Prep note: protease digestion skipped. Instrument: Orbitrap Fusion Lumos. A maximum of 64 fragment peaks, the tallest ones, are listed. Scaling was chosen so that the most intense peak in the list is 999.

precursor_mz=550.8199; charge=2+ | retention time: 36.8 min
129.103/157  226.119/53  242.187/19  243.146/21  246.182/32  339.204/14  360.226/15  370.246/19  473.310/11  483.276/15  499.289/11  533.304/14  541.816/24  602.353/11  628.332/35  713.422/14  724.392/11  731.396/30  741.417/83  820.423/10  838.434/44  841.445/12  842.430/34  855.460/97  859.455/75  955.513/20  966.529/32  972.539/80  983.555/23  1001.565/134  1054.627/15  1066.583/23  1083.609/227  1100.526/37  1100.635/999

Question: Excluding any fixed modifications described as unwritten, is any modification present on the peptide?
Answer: No, none.

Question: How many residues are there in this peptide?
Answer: The peptide has 9 residues.

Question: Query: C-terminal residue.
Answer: Valine, symbol V.

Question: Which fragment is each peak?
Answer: 246.182: y(2) +KV, 360.226: y(3) +N, 473.310: y(4) +L, 602.353: y(5) +E, 731.396: y(6) +E, 859.455: y(7) +Q, 972.539: y(8) +L, 242.187: b(2) +KL, 370.246: b(3) +Q, 499.289: b(4) +E, 628.332: b(5) +E, 741.417: b(6) +L, 855.460: b(7) +N, 983.555: b(8) +K, 841.445: y(7)-H2O, 842.430: y(7)-NH3, 955.513: y(8)-NH3, 724.392: b(6)-NH3, 838.434: b(7)-NH3, 966.529: b(8)-NH3, 483.276: b(8)-H2O++, 713.422: a(6), 541.816: prec-H2O++, 1100.635: prec

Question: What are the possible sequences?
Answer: KLQEELNKV (prob. 99%)